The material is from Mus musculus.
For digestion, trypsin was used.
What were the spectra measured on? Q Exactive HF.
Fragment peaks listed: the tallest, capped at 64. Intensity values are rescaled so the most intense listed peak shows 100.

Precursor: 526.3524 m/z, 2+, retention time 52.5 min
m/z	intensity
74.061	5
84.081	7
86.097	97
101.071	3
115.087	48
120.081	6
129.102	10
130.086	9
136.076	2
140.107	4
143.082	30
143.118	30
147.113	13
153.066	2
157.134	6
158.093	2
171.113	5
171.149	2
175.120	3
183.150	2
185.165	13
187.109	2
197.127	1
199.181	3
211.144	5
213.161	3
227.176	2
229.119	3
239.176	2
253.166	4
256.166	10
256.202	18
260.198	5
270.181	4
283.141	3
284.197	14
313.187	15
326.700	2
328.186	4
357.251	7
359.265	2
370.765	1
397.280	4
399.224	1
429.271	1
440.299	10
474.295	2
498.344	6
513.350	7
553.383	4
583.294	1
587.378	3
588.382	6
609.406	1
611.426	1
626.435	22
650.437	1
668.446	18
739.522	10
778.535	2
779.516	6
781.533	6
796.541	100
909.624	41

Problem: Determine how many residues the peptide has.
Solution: The peptide has 9 residues.

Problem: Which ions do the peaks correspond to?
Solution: 84.08 K-NH3 immonium | 86.10 L/I immonium | 115.09 a1 | 129.10 y1-H2O | 130.09 y1-NH3 | 143.08 b1 | 143.12 internal-IG-CO | 147.11 y1 | 171.11 internal-IG | 183.15 internal-PL-CO | 199.18 internal-LL-CO | 211.14 internal-PL | 227.18 internal-LL | 256.17 b2 | 260.20 y2 | 284.20 internal-IGL | 313.19 b3 | 357.25 y3 | 397.28 internal-IGLL | 440.30 internal-GLLR | 513.35 y4 | 609.41 y5-NH3 | 626.44 y5 | 739.52 y6 | 779.52 y7-NH3 | 796.54 y7 | 909.62 y8

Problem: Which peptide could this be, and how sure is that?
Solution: {"(carb)-VIGLLRPLK": "90%"}

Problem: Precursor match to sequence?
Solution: Against the calculated m/z of 526.3530, the error is -1.0 ppm.

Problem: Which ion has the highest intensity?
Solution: m/z: 796.541 | Ion: y7 | Description: the last 7 residues (GLLRPLK), charge 1+

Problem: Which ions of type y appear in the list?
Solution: y1, y2, y3, y4, y5, y6, y7 and y8.